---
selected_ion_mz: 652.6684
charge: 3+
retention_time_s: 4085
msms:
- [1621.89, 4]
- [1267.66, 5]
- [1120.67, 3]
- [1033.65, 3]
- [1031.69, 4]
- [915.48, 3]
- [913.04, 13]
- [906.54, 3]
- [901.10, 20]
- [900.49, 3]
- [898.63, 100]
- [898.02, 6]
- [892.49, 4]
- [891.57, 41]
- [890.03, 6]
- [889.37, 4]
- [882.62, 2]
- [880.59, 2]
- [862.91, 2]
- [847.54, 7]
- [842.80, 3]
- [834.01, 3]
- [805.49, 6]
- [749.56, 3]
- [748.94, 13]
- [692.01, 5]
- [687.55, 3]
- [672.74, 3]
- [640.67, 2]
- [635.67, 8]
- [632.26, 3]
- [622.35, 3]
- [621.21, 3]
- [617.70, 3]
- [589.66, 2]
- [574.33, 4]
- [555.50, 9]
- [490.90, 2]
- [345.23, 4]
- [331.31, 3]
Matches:
#1 [TMTpro]-RVEFSGEC[Carbamidomethyl]LNLGDR	99%
Mods: a TMTpro tag on the N-terminus and carbamidomethylation on C8
Measured neutral mass: 1954.983 Da
Peak annotations:
b6++: 490.90
b7++: 555.50
y5: 574.33
b8++: 635.67
y6: 687.55
b9++: 692.01
b11++: 805.49
b12++: 834.01
y7: 847.54
b13-H2O++: 882.62
b13++: 891.57
b5-NH3: 906.54
y9: 1033.65
y10: 1120.67
y11: 1267.66

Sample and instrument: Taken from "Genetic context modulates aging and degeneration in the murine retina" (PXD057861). The sample material stems from Mus musculus. The sample was digested using trypsin. Data were collected with CID fragmentation on Orbitrap Eclipse. Fragment masses are of low resolution, good to about 0.5 m/z.